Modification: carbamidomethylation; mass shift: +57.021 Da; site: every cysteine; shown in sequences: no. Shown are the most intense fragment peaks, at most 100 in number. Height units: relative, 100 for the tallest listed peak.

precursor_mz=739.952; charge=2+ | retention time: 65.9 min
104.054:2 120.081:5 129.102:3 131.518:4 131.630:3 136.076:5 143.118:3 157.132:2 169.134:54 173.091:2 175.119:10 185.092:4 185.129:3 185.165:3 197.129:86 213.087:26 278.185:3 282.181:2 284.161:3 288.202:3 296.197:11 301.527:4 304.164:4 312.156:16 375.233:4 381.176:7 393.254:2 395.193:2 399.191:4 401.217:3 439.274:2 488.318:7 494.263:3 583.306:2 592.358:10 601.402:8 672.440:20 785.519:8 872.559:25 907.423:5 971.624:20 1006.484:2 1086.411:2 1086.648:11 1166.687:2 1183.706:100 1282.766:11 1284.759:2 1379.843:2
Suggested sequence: VPVPDVSIAILSLR
Probability: 0.99
Could also be: none
Elemental formula: C68H119N17O19
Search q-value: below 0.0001
Protein match: Glyceraldehyde-3-phosphate dehydrogenase (OGH68_33080, A0ABY6IJC7)
Position in protein: 371-384
Species: Streptomyces peucetius
Measured neutral mass: 1477.889 Da
Order taken from the database: none
Fragment assignments: 157.132 [IA-CO internal], 169.134 [a2], 175.119 [y1], 185.092 [PD-CO internal], 185.129 [IA internal], 197.129 [b2], 213.087 [PD internal], 278.185 [b3-H2O], 288.202 [y2], 296.197 [b3], 312.156 [VPD internal], 375.233 [y3], 393.254 [b4], 488.318 [y4], 583.306 [PDVSIA internal], 592.358 [y11^2], 601.402 [y5], 672.440 [y6], 785.519 [y7], 872.559 [y8], 971.624 [y9], 1086.648 [y10], 1166.687 [y11-NH3], 1183.706 [y11], 1282.766 [y12], 1379.843 [y13]

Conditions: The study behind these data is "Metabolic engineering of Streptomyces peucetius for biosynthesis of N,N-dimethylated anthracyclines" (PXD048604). The sample is from Streptomyces peucetius subsp. caesius. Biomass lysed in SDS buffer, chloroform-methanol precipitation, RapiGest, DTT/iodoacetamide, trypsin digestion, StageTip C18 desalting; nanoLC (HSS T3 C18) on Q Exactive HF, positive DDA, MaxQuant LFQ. The peptides result from digestion with trypsin. Peptides were fragmented with HCD and the spectra were recorded on Q Exactive HF.